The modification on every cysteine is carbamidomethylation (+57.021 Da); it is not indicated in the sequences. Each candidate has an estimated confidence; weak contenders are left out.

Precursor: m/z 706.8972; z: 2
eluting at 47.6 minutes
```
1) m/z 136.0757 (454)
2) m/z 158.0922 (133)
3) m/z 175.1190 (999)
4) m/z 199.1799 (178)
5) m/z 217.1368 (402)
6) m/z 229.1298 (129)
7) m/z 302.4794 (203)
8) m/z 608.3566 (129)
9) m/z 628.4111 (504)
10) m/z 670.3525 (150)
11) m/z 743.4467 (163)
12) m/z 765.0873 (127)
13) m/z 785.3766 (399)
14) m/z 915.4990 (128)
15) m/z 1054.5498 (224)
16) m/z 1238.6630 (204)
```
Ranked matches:
1. LLDRGDDVVALAR 90%
Mods: none
Molecular formula: C60H105N19O20
Calculated mass: 1411.7783 Da
Mass error: +1.1 ppm
Backbone bonds with an ion: 5 of 12
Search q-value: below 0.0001
Precursor neutral mass: 1411.780 Da
Fragment assignments: 175.1190 y1, 628.4111 y6, 743.4467 y7, 915.4990 y9, 670.3525 b6, 785.3766 b7, 1054.5498 b10, 1238.6630 b12, 158.0922 y1-NH3, 229.1298 y2-NH3, 199.1799 a2

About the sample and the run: Source species: Microbacterium sp. Cleavage enzyme: trypsin. Measured on Q Exactive HF.